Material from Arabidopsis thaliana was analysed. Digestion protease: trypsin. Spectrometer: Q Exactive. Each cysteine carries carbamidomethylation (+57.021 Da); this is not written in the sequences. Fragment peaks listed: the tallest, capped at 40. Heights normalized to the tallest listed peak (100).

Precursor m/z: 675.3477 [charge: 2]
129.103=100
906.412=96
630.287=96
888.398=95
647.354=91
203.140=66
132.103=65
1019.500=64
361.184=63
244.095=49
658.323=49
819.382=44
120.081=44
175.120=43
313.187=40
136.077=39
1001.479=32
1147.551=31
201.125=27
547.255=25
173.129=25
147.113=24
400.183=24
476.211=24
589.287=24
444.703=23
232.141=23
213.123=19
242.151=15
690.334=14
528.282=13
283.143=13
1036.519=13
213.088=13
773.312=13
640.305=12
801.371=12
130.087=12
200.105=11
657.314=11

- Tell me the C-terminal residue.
  Residue: leucine or isoleucine (L/I).

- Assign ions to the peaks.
  132.10 -> y1, 203.14 -> y2, 213.12 -> b2-NH3, 313.19 -> y3-H2O, 444.70 -> b8-H2O^2, 589.29 -> b5, 690.33 -> b6, 801.37 -> b7-H2O, 819.38 -> b7, 888.40 -> b8-H2O, 906.41 -> b8, 1001.48 -> b9-H2O, 1019.50 -> b9, 1147.55 -> b10

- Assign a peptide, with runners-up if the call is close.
  #1 KTETETESLQAL - secure

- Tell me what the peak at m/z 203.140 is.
  Ion y2 is the peak at m/z 203.140: the last 2 residues (AL), charge 1+.

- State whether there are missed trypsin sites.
  The count is 1, after K1.

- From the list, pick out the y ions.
  y1 and y2.

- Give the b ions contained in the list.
  b5, b6, b7, b8, b9 and b10.